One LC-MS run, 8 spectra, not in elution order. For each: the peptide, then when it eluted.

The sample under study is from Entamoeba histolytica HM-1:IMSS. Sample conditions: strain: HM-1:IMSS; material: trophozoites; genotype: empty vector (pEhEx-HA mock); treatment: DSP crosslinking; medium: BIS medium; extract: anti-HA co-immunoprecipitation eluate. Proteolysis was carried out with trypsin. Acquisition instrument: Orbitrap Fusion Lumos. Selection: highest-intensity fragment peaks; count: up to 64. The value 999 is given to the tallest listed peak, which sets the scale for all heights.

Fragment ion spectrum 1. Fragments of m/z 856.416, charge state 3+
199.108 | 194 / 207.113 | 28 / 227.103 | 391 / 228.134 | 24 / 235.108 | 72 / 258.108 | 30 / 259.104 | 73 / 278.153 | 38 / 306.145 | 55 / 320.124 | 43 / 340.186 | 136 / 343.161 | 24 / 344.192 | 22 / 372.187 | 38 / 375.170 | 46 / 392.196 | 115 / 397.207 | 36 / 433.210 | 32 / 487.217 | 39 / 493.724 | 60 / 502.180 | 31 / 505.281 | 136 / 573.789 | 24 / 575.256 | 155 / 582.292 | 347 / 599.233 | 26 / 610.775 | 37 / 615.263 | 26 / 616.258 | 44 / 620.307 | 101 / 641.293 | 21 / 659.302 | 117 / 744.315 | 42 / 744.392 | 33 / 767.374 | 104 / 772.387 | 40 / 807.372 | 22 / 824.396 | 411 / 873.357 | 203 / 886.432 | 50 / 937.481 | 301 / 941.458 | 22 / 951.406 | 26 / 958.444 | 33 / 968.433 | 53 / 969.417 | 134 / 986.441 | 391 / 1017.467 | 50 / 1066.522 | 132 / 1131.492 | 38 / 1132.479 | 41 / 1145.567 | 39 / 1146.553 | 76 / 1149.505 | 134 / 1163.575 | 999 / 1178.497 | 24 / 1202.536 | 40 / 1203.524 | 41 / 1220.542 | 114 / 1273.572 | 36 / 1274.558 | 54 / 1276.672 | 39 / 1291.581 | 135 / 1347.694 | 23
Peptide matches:
1. SGNLDEQEIYAALPELGFDLNMK, probability 99%
Peak assignments: 199.108 (int(PE-CO)); 207.113 (int(YA-CO)); 227.103 (int(PE)); 228.134 (int(NL)); 235.108 (int(YA)); 258.108 (int(EQ)); 259.104 (b3); 278.153 (y2); 306.145 (int(YAA)); 320.124 (int(GFD)); 340.186 (int(LPE)); 343.161 (int(NLD)); 344.192 (a4); 372.187 (b4); 375.170 (y3-NH3); 392.196 (y3); 397.207 (int(PELG)); 433.210 (int(LGFD)); 487.217 (b5); 502.180 (int(DEQE)); 505.281 (y4); 582.292 (y10^2); 599.233 (b6-NH3); 616.258 (b6); 620.307 (y5); 659.302 (int(PELGFD)); 744.315 (b7); 767.374 (y6); 807.372 (y7-NH3); 824.396 (y7); 873.357 (b8); 937.481 (y8); 958.444 (a9); 968.433 (b9-H2O); 969.417 (b9-NH3); 986.441 (b9); 1066.522 (y9); 1131.492 (b10-H2O); 1132.479 (b10-NH3); 1145.567 (y10-H2O); 1146.553 (y10-NH3); 1149.505 (b10); 1163.575 (y10); 1202.536 (b11-H2O); 1203.524 (b11-NH3); 1220.542 (b11); 1273.572 (b12-H2O); 1274.558 (b12-NH3); 1291.581 (b12); 1347.694 (y12)
RT: 87.8 min

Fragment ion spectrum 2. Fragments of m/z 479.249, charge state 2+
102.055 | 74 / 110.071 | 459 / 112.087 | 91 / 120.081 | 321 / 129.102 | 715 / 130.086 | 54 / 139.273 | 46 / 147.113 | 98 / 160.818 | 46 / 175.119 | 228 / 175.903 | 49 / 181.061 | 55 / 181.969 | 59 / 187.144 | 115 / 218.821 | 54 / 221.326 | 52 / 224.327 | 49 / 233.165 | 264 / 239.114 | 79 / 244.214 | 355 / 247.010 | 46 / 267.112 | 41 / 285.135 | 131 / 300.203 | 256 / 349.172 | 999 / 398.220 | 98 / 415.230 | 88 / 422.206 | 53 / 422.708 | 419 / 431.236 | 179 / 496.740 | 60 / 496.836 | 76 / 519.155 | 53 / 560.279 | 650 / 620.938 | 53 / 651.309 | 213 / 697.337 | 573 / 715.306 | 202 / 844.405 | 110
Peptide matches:
1. LFHEQQR, probability 99%
Peak assignments: 102.055 (E immonium); 110.071 (H immonium); 112.087 (R-NH3 immonium); 120.081 (F immonium); 175.119 (y1); 233.165 (a2); 285.135 (int(FH)); 349.172 (y5^2); 398.220 (b3); 422.708 (y6^2); 431.236 (y3); 560.279 (y4); 697.337 (y5); 844.405 (y6)
RT: 21.4 min

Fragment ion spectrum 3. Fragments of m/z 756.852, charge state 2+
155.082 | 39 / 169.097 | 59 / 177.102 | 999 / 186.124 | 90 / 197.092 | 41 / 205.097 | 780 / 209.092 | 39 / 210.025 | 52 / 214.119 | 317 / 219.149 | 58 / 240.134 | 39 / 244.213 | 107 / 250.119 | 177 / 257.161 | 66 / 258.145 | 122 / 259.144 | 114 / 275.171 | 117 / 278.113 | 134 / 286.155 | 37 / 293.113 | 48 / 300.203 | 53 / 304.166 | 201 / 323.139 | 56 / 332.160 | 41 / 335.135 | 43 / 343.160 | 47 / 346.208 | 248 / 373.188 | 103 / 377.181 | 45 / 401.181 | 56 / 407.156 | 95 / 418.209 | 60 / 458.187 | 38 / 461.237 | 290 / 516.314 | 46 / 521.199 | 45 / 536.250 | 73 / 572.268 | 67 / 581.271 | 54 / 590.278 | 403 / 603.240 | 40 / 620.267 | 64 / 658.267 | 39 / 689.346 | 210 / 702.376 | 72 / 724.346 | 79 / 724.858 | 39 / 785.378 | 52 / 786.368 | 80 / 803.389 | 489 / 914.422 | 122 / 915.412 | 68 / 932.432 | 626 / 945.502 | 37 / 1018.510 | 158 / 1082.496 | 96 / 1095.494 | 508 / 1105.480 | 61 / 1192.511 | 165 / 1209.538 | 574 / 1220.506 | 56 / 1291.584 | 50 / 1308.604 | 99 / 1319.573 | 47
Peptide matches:
1. GFVNYENVEDAQK, probability 99%
Peak assignments: 177.102 (a2); 186.124 (int(VN-CO)); 205.097 (b2); 214.119 (int(VN)); 250.119 (int(NY-CO)); 257.161 (y2-H2O); 258.145 (y2-NH3); 275.171 (y2); 278.113 (int(NY)); 286.155 (b3-H2O); 293.113 (int(YE)); 304.166 (b3); 343.160 (int(ENV)); 346.208 (y3); 377.181 (int(VNY)); 401.181 (b4-NH3); 407.156 (int(NYE)); 418.209 (b4); 458.187 (int(NVED)); 461.237 (y4); 521.199 (int(NYEN)); 572.268 (y5-H2O); 581.271 (b5); 590.278 (y5); 689.346 (y6); 785.378 (y7-H2O); 786.368 (y7-NH3); 803.389 (y7); 914.422 (y8-H2O); 915.412 (y8-NH3); 932.432 (y8); 1095.494 (y9); 1192.511 (y10-NH3); 1209.538 (y10); 1291.584 (y11-NH3); 1308.604 (y11)
RT: 51.4 min

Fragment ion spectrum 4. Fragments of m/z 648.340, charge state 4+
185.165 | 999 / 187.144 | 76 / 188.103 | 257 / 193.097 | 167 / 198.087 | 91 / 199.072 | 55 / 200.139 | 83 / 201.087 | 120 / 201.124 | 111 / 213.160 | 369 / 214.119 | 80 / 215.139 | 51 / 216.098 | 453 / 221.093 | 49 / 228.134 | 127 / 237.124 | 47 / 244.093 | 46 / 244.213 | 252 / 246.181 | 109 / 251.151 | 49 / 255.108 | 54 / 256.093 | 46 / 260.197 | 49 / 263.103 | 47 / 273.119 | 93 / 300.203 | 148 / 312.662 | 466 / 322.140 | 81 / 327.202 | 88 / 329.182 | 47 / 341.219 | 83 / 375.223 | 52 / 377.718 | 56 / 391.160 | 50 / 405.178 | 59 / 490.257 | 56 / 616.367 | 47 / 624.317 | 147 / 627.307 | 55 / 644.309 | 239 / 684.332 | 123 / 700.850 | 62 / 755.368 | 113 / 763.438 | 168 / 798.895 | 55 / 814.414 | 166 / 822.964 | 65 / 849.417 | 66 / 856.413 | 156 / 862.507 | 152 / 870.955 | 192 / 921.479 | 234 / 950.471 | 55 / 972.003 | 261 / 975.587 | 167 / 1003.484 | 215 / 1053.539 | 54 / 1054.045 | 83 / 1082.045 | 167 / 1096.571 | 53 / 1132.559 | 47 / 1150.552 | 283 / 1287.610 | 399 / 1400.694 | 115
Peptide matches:
1. IVNTGYTTLNLIHFFTAGHDEVK, probability 99%
Peak assignments: 185.165 (a2); 187.144 (int(TL-CO)); 188.103 (int(NT-CO)); 193.097 (int(GY-CO)); 198.087 (int(NT-H2O)); 200.139 (int(LN-CO)); 213.160 (b2); 214.119 (int(VN)); 215.139 (int(TL)); 216.098 (int(NT)); 221.093 (int(GY)); 228.134 (int(LN)); 246.181 (y2); 251.151 (int(IH)); 255.108 (int(NTG-H2O)); 273.119 (int(NTG)); 322.140 (int(TGY)); 327.202 (b3); 329.182 (int(TLN)); 341.219 (int(LNL)); 375.223 (y3); 627.307 (y5); 644.309 (y11^2); 684.332 (y6); 700.850 (y12^2); 755.368 (y7); 814.414 (y14^2); 856.413 (y8); 870.955 (y15^2); 921.479 (y16^2); 972.003 (y17^2); 1003.484 (y9); 1053.539 (y18^2); 1054.045 (y18^2 M+1); 1082.045 (y19^2); 1150.552 (y10); 1287.610 (y11); 1400.694 (y12)
RT: 82.9 min

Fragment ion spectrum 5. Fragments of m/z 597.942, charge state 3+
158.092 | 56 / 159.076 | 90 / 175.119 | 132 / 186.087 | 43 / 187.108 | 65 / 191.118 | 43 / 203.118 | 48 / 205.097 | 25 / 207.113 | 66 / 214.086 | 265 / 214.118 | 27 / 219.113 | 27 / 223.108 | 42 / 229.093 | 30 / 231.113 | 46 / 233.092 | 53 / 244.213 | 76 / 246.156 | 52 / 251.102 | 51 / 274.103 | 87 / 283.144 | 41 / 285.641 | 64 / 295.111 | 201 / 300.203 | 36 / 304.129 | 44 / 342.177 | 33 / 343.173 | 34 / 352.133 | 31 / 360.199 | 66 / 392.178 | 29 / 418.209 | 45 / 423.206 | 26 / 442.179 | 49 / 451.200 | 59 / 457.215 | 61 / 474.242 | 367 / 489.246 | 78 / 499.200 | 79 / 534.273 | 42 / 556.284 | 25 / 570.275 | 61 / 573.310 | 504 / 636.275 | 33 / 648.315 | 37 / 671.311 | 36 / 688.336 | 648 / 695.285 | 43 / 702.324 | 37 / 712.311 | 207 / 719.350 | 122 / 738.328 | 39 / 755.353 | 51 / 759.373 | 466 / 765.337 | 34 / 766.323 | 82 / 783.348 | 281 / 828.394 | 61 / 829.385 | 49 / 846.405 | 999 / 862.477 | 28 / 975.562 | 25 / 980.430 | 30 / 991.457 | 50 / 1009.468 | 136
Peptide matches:
1. FM[+15.9949]FGVNAYSADVNNAR, probability 99%
Peak assignments: 158.092 (y1-NH3); 159.076 (int(SA)); 175.119 (y1); 186.087 (int(NA)); 205.097 (int(FG)); 214.118 (int(VN)); 223.108 (int(YS-CO)); 229.093 (int(NN)); 231.113 (b2-CH4SO); 233.092 (int(YS-H2O)); 246.156 (y2); 251.102 (int(YS)); 274.103 (int(SAD)); 295.111 (b2); 342.177 (int(GVNA)); 343.173 (y3-NH3); 352.133 (int(M[+15.9949]FG)); 360.199 (y3); 418.209 (int(FGVN)); 442.179 (b3); 451.200 (int(M[+15.9949]FGV)); 457.215 (y4-NH3); 474.242 (y4); 499.200 (b4); 534.273 (b5-CH4SO); 556.284 (y5-NH3); 573.310 (y5); 648.315 (b6-CH4SO); 671.311 (y6-NH3); 688.336 (y6); 695.285 (b6-NH3); 712.311 (b6); 719.350 (b7-CH4SO); 755.353 (a7); 759.373 (y7); 765.337 (b7-H2O); 766.323 (b7-NH3); 783.348 (b7); 828.394 (y8-H2O); 829.385 (y8-NH3); 846.405 (y8); 991.457 (y9-H2O); 1009.468 (y9)
RT: 63.3 min

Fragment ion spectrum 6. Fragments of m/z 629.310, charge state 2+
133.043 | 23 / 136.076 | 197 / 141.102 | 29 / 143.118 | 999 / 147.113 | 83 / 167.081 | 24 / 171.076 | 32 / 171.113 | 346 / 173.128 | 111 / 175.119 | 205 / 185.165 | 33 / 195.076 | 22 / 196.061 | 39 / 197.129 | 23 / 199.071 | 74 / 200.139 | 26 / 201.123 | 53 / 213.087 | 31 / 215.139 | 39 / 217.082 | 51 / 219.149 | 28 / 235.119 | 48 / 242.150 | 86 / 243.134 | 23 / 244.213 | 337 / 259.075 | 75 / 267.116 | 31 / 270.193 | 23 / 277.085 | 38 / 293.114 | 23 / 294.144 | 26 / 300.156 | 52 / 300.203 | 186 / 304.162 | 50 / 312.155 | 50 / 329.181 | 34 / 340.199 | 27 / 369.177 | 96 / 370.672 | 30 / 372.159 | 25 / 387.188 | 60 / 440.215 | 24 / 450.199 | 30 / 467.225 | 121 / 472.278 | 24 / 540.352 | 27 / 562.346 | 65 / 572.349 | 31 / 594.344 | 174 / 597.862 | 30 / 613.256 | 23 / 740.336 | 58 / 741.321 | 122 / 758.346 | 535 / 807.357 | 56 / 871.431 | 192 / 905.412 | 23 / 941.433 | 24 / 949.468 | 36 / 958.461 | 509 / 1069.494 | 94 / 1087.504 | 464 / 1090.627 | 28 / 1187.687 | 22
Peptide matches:
1. GIESIQYYER, probability 99%
Peak assignments: 136.076 (Y immonium); 143.118 (a2); 171.113 (b2); 173.128 (int(SI-CO)); 175.119 (y1); 199.071 (int(ES-H2O)); 201.123 (int(SI)); 215.139 (int(IE-CO)); 217.082 (int(ES)); 242.150 (int(IQ)); 243.134 (int(IE)); 293.114 (int(YE)); 300.156 (b3); 304.162 (y2); 329.181 (int(SIQ)); 369.177 (b4-H2O); 370.672 (y5-H2O^2); 387.188 (b4); 450.199 (y3-NH3); 467.225 (y3); 613.256 (y4-NH3); 740.336 (y5-H2O); 741.321 (y5-NH3); 758.346 (y5); 871.431 (y6); 941.433 (y7-NH3); 958.461 (y7); 1069.494 (y8-H2O); 1087.504 (y8)
RT: 53.4 min

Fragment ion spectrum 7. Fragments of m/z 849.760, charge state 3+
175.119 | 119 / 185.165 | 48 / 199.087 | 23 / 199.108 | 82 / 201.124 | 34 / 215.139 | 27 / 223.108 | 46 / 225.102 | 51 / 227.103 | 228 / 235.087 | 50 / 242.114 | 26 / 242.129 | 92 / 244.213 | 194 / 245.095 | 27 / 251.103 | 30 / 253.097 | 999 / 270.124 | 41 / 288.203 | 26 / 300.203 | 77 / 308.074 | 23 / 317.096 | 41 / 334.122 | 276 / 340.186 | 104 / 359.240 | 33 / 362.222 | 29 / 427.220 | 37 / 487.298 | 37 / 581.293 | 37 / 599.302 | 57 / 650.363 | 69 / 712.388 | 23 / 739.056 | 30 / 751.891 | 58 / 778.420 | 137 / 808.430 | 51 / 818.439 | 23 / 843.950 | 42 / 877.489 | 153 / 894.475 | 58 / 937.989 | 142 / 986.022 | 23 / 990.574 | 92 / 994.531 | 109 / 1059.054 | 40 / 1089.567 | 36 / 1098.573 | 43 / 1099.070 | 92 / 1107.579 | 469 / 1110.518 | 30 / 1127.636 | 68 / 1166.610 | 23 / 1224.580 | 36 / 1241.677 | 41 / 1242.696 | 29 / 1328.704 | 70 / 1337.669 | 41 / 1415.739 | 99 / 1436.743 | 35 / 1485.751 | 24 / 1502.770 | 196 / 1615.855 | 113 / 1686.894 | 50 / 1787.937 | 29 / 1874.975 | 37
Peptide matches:
1. WM[+15.9949]PEISTALSSSNHLVQYQAIR, probability 99%
Peak assignments: 175.119 (y1); 199.108 (int(PE-CO)); 201.124 (int(IS)); 227.103 (int(PE)); 245.095 (int(M[+15.9949]P)); 270.124 (b2-CH4SO); 288.203 (y2); 334.122 (b2); 340.186 (int(PEI)); 359.240 (y3); 427.220 (int(PEIS)); 487.298 (y4); 599.302 (int(PEISTA)); 650.363 (y5); 751.891 (y13^2); 778.420 (y6); 808.430 (y14^2); 843.950 (y15^2); 877.489 (y7); 894.475 (y16^2); 937.989 (y17^2); 986.022 (y18-NH3^2); 990.574 (y8); 994.531 (y18^2); 1059.054 (y19^2); 1098.573 (y20-H2O^2); 1099.070 (y20-NH3^2); 1107.579 (y20^2); 1127.636 (y9); 1241.677 (y10); 1328.704 (y11); 1415.739 (y12); 1485.751 (y13-NH3); 1502.770 (y13); 1615.855 (y14); 1686.894 (y15); 1787.937 (y16); 1874.975 (y17)
RT: 69.8 min

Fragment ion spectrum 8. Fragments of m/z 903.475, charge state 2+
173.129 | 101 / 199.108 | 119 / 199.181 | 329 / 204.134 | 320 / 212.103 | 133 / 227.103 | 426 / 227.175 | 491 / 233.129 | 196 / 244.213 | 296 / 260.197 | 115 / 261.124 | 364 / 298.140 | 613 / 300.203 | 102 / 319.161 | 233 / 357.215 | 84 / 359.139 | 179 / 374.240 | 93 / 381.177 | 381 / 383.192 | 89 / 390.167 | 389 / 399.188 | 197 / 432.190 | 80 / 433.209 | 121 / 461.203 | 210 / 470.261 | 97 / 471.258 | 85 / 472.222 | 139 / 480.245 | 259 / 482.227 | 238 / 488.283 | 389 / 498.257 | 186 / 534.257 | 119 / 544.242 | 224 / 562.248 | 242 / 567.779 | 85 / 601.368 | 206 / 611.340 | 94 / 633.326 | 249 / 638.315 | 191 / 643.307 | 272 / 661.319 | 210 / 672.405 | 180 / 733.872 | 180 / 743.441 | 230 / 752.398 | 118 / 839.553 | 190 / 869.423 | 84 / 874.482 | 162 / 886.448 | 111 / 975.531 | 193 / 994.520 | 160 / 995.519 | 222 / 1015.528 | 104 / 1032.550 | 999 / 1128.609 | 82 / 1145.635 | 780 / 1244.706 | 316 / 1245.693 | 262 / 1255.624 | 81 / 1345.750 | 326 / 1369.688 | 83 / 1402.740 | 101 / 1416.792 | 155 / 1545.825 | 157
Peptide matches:
1. YPEATVIGTMAALNNIK, probability 99%
Peak assignments: 199.108 (int(PE-CO)); 227.103 (int(PE)); 233.129 (a2); 260.197 (y2); 261.124 (b2); 298.140 (int(PEA)); 357.215 (y3-NH3); 374.240 (y3); 390.167 (b3); 399.188 (int(PEAT)); 433.209 (a4); 461.203 (b4); 471.258 (y4-NH3); 488.283 (y4); 498.257 (int(PEATV)); 534.257 (a5); 544.242 (b5-H2O); 562.248 (b5); 601.368 (y5); 611.340 (int(PEATVI)); 633.326 (a6); 643.307 (b6-H2O); 661.319 (b6); 672.405 (y6); 743.441 (y7); 874.482 (y8); 975.531 (y9); 1015.528 (y10-NH3); 1032.550 (y10); 1128.609 (y11-NH3); 1145.635 (y11); 1244.706 (y12); 1345.750 (y13); 1416.792 (y14); 1545.825 (y15)
RT: 78.4 min